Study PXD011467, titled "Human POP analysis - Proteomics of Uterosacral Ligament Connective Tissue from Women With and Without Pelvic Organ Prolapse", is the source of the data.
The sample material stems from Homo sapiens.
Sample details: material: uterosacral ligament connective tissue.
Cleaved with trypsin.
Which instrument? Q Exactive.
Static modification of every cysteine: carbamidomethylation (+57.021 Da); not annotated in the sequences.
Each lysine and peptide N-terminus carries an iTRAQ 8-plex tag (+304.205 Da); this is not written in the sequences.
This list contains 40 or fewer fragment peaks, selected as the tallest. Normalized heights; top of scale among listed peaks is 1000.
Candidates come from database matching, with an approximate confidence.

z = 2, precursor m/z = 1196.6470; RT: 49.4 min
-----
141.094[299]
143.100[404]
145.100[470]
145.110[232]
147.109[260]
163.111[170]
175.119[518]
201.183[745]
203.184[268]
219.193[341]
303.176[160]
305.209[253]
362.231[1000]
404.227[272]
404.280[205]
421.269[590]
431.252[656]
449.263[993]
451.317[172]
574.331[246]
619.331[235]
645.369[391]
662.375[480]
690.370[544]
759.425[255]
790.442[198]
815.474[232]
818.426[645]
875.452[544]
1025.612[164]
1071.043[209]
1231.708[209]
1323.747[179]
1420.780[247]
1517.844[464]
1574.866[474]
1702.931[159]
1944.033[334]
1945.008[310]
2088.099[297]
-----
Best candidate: GSP[Oxidation]GAQGPPGAP[Oxidation]GPLGIAGITGAR
Reliability: weak
Competing matches: GSP[Oxidation]GAQGPP[Oxidation]GAPGPLGIAGITGAR (very weak)
Precursor neutral mass: 2391.279 Da
Fragment matches, assuming the first:
  175.12 y(1)
  303.18 y(3)
  362.23 b(1)
  404.23 y(4)
  421.27 a(2)
  431.25 b(2)-H2O
  449.26 b(2)
  574.33 y(6)
  619.33 b(4)
  645.37 y(7)
  662.38 y(15)^2+
  690.37 b(5)
  759.43 y(17)^2+
  815.47 y(9)
  818.43 b(6)
  875.45 b(7)
  1025.61 y(11)
  1323.75 y(15)
  1420.78 y(16)
  1517.84 y(17)
  1574.87 y(18)
  1702.93 y(19)
  1944.03 y(22)